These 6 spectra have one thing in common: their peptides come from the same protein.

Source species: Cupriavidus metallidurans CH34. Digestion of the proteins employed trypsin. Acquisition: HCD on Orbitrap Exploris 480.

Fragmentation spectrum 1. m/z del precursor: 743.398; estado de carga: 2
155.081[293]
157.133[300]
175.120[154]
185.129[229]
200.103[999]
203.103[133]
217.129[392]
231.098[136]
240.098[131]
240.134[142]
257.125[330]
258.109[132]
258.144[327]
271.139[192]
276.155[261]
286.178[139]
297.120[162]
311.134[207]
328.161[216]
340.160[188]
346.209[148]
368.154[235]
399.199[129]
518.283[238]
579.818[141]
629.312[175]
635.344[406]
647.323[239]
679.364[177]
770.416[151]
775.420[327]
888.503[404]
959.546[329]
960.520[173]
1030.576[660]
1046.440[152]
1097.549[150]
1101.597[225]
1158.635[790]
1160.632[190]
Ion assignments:
276.155: y2 +EK
518.283: y4 +EI
647.323: y5 +E
775.420: y6 +K
888.503: y7 +L
959.546: y8 +A
1030.576: y9 +A
1158.635: y11 +GA
579.818: y11²⁺
679.364: y13²⁺ +AQ
200.103: b3 +GAA
328.161: b4 +Q
1097.549: b12
258.144: y2-H2O
629.312: y5-H2O
635.344: y12-NH3²⁺
311.134: b4-NH3
368.154: b5-NH3
157.133: AL-CO internal
185.129: AL internal
257.125: AQG internal
271.139: AAQ internal
Likeliest peptide: GAAQGAAALKEEIEK (almost certain, 99%)

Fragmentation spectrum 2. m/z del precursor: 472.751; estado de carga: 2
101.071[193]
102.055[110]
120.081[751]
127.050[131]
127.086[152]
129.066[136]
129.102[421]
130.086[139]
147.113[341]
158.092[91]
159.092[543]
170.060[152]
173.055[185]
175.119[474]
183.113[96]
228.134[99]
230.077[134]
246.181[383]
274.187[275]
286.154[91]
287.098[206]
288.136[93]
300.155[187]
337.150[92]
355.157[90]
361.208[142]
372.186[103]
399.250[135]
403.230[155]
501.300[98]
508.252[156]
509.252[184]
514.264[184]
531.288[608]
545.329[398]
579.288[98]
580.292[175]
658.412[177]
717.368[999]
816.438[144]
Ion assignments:
175.119: y1 +R
274.187: y2 +V
403.230: y3 +E
531.288: y4 +Q
717.368: y5 +W
816.438: y6 +V
129.066: b2 +GA
228.134: b3 +V
158.092: y1-NH3
514.264: y4-NH3
101.071: a2
286.154: VW internal
102.055: imm E
159.092: imm W
Likeliest peptide: GAVWQEVR (almost certain, 99%)

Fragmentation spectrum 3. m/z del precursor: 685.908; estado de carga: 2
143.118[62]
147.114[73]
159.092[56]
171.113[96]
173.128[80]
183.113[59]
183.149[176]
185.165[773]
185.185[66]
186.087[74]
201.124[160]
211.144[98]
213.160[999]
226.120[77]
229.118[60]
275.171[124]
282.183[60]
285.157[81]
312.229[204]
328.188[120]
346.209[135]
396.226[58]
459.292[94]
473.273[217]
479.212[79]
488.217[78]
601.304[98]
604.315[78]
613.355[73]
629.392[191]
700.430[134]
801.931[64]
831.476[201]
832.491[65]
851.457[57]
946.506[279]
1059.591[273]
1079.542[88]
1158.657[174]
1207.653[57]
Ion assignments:
147.114: y1 +K
275.171: y3 +GA
346.209: y4 +A
459.292: y5 +L
629.392: y7 +GL
700.430: y8 +A
831.476: y9 +M
946.506: y10 +D
1059.591: y11 +L
1158.657: y12 +V
213.160: b2 +VL
312.229: b3 +V
201.124: y2-NH3
185.165: a2
143.118: GL-CO internal
171.113: GL internal
229.118: LD internal
328.188: VLD internal
Likeliest peptide: VLVLDMAGLLAGAK (almost certain, 99%)

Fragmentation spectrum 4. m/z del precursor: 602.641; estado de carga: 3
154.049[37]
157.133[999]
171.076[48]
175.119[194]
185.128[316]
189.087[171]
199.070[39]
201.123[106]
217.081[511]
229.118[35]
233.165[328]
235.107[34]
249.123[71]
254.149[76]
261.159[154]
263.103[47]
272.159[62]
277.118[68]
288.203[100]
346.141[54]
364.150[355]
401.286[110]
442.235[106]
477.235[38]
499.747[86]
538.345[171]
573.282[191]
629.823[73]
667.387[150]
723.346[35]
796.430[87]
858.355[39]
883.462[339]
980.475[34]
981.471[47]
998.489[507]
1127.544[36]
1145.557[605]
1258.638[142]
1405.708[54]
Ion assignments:
175.119: y1 +R
288.203: y2 +I
401.286: y3 +L
538.345: y4 +H
667.387: y5 +E
796.430: y6 +E
883.462: y7 +S
442.235: y7²⁺
998.489: y8 +D
499.747: y8²⁺
1145.557: y9 +F
573.282: y9²⁺
1258.638: y10 +L
629.823: y10²⁺
1405.708: y11 +F
185.128: b2 +AL
272.159: b3 +S
980.475: y8-H2O
981.471: y8-NH3
1127.544: y9-H2O
254.149: b3-H2O
157.133: a2
189.087: SE-CO internal
199.070: SE-H2O internal
201.123: LS internal
217.081: SE internal
233.165: FL-CO internal
235.107: FD-CO internal
249.123: EF-CO internal
261.159: FL internal
263.103: FD internal
277.118: EF internal
346.141: SEF-H2O internal
364.150: SEF internal
477.235: LSEF internal
Likeliest peptide: ALSEFLFDSEEHLIR (almost certain, 99%)

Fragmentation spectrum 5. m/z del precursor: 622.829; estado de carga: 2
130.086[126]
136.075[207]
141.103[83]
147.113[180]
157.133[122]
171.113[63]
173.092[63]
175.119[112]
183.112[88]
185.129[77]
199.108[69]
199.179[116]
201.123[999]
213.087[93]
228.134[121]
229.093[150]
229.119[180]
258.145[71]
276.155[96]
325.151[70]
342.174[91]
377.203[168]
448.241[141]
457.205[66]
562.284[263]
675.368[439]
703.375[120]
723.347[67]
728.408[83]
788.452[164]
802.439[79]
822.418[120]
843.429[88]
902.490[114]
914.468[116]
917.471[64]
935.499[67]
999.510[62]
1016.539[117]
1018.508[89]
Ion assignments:
147.113: y1 +K
276.155: y2 +E
377.203: y3 +T
448.241: y4 +A
562.284: y5 +N
675.368: y6 +L
788.452: y7 +L
902.490: y8 +N
1016.539: y9 +N
229.119: b2 +DL
457.205: b4 +NN
130.086: y1-NH3
258.145: y2-H2O
999.510: y9-NH3
325.151: b3-H2O
201.123: a2
173.092: AT internal
228.134: LN internal
229.093: NN internal
Likeliest peptide: DLNNLLNATEK (almost certain, 99%)

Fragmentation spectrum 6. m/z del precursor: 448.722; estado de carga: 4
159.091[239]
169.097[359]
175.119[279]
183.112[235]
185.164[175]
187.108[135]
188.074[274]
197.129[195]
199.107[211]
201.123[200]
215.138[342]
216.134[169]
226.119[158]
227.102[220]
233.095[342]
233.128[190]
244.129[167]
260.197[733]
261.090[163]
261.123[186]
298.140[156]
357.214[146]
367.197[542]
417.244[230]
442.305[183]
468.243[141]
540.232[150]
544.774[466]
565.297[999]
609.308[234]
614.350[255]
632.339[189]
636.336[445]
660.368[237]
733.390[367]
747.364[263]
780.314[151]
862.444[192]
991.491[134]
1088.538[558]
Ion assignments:
175.119: y1 +R
417.244: y3 +LE
660.368: y5 +DK
862.444: y7 +AM
991.491: y8 +E
1088.538: y9 +P
544.774: y9²⁺
261.090: b2 +ME
233.095: a2
298.140: PEA internal
357.214: DKL internal
Likeliest peptide: MEIDSKPEAMDKLER (almost certain, 99%)

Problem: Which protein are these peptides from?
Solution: Chaperone protein ClpB (clpB, Q1LLY8).

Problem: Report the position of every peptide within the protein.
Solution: DLNNLLNATEK (85-95), VLVLDMAGLLAGAK (236-249), MEIDSKPEAMDKLER (402-416), GAAQGAAALKEEIEK (466-480), ALSEFLFDSEEHLIR (620-634), GAVWQEVR (741-748).

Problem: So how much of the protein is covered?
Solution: Covered: 78 of 862 residues = 9%.